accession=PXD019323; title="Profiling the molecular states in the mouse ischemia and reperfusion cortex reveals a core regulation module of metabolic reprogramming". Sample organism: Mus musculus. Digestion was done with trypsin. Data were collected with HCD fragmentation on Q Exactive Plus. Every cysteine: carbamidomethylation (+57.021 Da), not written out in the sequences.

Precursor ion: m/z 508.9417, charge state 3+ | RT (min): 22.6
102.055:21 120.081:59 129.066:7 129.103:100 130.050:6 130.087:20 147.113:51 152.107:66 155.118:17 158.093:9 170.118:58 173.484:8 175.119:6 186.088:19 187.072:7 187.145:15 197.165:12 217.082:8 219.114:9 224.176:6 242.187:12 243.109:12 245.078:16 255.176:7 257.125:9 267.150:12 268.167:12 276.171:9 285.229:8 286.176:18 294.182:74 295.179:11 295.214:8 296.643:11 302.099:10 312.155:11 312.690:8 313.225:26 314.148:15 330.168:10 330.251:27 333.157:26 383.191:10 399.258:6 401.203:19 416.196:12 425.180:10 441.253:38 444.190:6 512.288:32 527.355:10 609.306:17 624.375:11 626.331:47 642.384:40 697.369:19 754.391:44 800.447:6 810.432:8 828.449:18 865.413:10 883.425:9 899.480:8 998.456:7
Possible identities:
* KIAK(hib)DEGANAFFK, very likely, 90%
Modifications: hydroxyisobutyrylation on K4; Chemical formula: C70H109N17O21; Calculated mass: 1523.7984 Da; Precursor error: +3.2 ppm; Share of listed intensity explained: 74%; Cleavages seen: 11 of 12; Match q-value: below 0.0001; Measured neutral mass: 1523.803 Da; Order not shown by the fragments: K1-I2
Fragment matches: 102.055 is imm(E) | 120.081 is imm(F) | 129.066 is int. GA | 129.103 is y1-H2O | 130.087 is y1-NH3 | 147.113 is y1 | 158.093 is int. AN-CO | 186.088 is int. AN | 187.072 is int. EG | 217.082 is int. DE-CO | 219.114 is int. AF | 224.176 is b2-H2O | 242.187 is b2 | 243.109 is int. GAN | 245.078 is int. DE | 255.176 is b4-H2O^2+ | 257.125 is int. ANA | 276.171 is y2-H2O | 285.229 is a3 | 286.176 is int. AK(hib) | 294.182 is y2 | 295.214 is b3-H2O | 302.099 is int. DEG | 312.690 is b5-H2O^2+ | 313.225 is b3 | 314.148 is int. GANA | 330.168 is int. K(hib)D | 333.157 is int. NAF | 399.258 is int. IAK(hib) | 401.203 is int. AK(hib)D | 441.253 is y3 | 512.288 is y4 | 527.355 is b4 | 609.306 is y5-NH3 | 624.375 is b5-H2O | 626.331 is y5 | 642.384 is b5 | 697.369 is y6 | 754.391 is y7 | 810.432 is b7-H2O | 828.449 is b7 | 883.425 is y8 | 899.480 is b8 | 998.456 is y9